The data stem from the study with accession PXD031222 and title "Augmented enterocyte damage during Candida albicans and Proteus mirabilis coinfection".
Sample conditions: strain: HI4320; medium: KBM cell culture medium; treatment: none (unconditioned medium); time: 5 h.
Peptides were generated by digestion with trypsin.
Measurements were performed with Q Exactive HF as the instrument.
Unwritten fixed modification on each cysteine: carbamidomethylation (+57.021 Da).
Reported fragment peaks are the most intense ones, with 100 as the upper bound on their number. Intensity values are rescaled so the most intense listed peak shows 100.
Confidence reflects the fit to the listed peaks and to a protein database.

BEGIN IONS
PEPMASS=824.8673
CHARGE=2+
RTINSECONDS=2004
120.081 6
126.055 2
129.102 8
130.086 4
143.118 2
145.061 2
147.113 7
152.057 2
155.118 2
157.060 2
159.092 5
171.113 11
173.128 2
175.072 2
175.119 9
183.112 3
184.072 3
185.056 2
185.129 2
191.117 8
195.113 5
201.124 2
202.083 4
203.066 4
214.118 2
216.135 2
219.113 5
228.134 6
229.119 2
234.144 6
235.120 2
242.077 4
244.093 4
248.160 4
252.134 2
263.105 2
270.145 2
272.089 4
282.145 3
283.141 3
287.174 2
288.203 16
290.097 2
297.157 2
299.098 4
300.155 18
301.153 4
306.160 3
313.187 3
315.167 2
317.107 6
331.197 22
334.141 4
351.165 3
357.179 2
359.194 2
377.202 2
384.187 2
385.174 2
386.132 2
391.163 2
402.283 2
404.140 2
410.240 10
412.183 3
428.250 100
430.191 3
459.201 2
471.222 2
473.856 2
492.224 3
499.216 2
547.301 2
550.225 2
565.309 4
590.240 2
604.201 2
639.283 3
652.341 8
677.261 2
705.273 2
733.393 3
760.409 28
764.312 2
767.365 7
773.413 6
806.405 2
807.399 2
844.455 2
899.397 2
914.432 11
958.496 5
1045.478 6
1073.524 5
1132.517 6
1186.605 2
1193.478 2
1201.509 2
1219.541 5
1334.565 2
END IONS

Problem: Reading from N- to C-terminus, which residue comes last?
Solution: That is lysine (K).

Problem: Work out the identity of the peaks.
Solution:
147.11: y1 +K
234.14: y2 +S
331.20: y3 +P
428.25: y4 +P
565.31: y5 +H
652.34: y6 +S
767.37: y7 +D
914.43: y8 +F
1045.48: y9 +M
1132.52: y10 +S
1219.54: y11 +S
1334.57: y12 +D
171.11: b2 +LG
228.13: b3 +G
315.17: b4 +S
430.19: b5 +D
129.10: y1-H2O
130.09: y1-NH3
216.14: y2-H2O
313.19: y3-H2O
410.24: y4-H2O
547.30: y5-H2O
297.16: b4-H2O
412.18: b5-H2O
499.22: b6-H2O
143.12: a2
145.06: internal GS
157.06: internal SS-H2O
175.07: internal SS
184.07: internal GGS-H2O
185.06: internal SD-H2O
195.11: internal PP
202.08: internal GGS
203.07: internal SD
235.12: internal HP
263.11: internal FD
272.09: internal SDS-H2O
282.15: internal PPS
290.10: internal SDS
317.11: internal GGSD
120.08: immonium F

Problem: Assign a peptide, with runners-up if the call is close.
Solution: LGGSDSSMFDSHPPSK
ID confidence: confident, 99%
Not ruled out: none in contention

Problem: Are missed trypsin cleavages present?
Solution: Zero.

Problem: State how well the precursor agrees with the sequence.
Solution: Compared with the calculated m/z (824.8672), the error amounts to +0.1 ppm.